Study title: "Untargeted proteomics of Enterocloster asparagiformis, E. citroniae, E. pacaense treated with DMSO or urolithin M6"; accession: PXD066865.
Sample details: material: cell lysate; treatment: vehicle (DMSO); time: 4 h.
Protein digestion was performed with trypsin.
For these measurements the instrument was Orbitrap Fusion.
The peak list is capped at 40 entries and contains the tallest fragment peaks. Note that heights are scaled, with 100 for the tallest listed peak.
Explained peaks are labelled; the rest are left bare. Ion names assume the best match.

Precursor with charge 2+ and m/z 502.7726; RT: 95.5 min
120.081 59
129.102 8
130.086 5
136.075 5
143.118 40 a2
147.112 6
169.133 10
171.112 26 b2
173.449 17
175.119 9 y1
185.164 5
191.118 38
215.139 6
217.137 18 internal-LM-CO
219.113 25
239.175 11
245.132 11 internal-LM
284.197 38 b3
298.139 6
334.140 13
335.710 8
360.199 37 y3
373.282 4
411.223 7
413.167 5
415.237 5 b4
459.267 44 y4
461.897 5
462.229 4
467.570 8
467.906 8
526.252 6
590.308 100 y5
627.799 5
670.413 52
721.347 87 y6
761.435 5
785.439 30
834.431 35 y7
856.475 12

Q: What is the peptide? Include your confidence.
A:
  GLLMMVGQR: confident, 99%
Probable co-eluting peptide: FADPAEILK (2+), giving 147.112 [y1] | 219.113 [b2] | 334.140 [b3] | 373.282 [y3] | 670.413 [y6] | 785.439 [y7] | 856.475 [y8]